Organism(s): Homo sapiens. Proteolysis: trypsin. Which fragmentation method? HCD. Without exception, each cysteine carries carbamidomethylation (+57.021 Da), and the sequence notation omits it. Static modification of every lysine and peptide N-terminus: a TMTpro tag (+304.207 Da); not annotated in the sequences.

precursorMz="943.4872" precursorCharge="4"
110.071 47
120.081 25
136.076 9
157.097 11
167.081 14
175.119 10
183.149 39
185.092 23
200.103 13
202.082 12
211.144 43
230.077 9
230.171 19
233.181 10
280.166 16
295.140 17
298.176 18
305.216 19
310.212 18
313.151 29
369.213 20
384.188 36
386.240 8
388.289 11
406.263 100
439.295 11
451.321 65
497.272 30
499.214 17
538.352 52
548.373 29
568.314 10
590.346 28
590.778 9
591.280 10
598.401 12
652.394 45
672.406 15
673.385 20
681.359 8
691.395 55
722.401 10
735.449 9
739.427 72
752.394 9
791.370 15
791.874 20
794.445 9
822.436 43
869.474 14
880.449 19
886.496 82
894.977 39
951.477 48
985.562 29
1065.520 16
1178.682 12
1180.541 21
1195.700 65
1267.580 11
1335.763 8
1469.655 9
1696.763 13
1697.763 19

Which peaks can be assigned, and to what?
451.321 -> y1, 538.352 -> y2, 652.394 -> y3, 739.427 -> y4, 886.496 -> y5, 985.562 -> y6, 1195.700 -> y8, 406.263 -> b1, 590.346 -> b3, 691.395 -> b4, 822.436 -> b5, 951.477 -> b6, 1065.520 -> b7, 1180.541 -> b8, 1267.580 -> b9, 1696.763 -> b13, 722.401 -> y4-17, 869.474 -> y5-17, 1178.682 -> y8-17, 673.385 -> b4-18, 794.445 -> a5, 157.097 -> PS-28 internal, 167.081 -> PS-18 internal, 183.149 -> PL-28 internal, 185.092 -> PS internal, 200.103 -> QA internal, 202.082 -> SN internal, 211.144 -> PL internal, 230.077 -> ND internal, 280.166 -> PSL-18 internal, 295.140 -> PSQ-18 internal, 298.176 -> PSL internal, 310.212 -> PLV internal, 313.151 -> PSQ internal, 369.213 -> APSL internal, 384.188 -> PSQA internal, 497.272 -> PSLAQ internal, 120.081 -> immonium F, 305.216 -> cleaved tag, 1697.763 -> b13 M+1

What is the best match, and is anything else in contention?
TPSTMENDSSNLDPSQAPSLAQPLVFSNSK
ID confidence: probable

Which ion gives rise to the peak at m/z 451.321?
Ion y1 is the peak at m/z 451.321: the last residue (K), charge 1+.